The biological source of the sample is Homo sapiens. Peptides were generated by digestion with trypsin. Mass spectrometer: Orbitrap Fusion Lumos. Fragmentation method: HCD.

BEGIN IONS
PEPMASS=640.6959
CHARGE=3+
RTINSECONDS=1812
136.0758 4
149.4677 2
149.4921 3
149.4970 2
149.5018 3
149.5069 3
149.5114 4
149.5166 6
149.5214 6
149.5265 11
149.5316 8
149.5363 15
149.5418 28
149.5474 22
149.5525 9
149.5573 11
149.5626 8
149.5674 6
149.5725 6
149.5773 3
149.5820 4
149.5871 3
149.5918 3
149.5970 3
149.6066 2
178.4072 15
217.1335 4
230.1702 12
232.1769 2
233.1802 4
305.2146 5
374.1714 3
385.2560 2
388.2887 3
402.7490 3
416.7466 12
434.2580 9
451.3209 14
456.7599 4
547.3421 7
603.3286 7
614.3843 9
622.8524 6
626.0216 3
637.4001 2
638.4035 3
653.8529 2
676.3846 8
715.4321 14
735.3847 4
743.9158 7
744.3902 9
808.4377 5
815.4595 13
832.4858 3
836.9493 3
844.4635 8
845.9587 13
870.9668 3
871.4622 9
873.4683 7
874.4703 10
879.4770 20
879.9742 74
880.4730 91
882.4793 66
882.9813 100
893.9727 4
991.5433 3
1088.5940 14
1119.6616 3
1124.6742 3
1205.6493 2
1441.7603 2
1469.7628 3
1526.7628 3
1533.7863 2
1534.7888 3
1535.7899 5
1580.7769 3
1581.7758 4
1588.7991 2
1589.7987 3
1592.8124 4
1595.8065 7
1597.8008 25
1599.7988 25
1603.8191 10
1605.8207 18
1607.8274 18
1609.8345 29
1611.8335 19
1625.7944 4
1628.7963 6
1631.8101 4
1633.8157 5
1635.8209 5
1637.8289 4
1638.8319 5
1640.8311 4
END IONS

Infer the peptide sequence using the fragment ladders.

At charge 3+, a precursor m/z of 640.6959 gives a neutral mass of 1919.066 Da.

y fragments, read from the C-terminus, starting with one water and one proton (19.018):
y1 451.3209: +432.3031 = K(+304.21)
y2 614.3843: +163.0634 = Y
y3 715.4321: +101.0478 = T
y5 991.5433: +276.1112 = perhaps E + F (order unknown)
y6 1088.5940: +97.0507 = P
Whole peptide (MH+) minus the last y ion: 831.48 = a gap, not read here

The b series goes from the N-terminus, and its starting value is a proton (1.007):
b1 434.2580: +433.2507 = E with the terminal +304.21
b2 547.3421: +113.0841 = L/I
b3 676.3846: +129.0425 = E
b4 832.4858: +156.1012 = R
b 1205.6493: +373.1635 = a gap, not read here
b 1469.7628: +264.1135 = perhaps T + Y (order unknown)
From the last b ion to the whole peptide (MH+ - H2O): 432.30 = K(+304.21)

Partial sequence: (tmtpro)-ELERP<276.1112>TYK(tmtpro). I and L are not distinguished.

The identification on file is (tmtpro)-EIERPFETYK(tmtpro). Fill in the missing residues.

276.1112: FE, 276.111 by calculation
Calculated mass 1919.065 Da; observed 1919.066 Da.

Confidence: 99%
Peak identities: immonium Y 136.0758 | whole tag 305.2146 | b4^2 416.7466 | b1 434.2580 | y1 451.3209 | b5-NH3^2 456.7599 | b2 547.3421 | b7^2 603.3286 | y2 614.3843 | y7^2 622.8524 | b8^2 653.8529 | b3 676.3846 | y3 715.4321 | b9^2 735.3847 | y9^2 743.9158 | b4-NH3 815.4595 | b4 832.4858 | y5 991.5433 | y6 1088.5940 | b7 1205.6493 | a9 1441.7603 | b9 1469.7628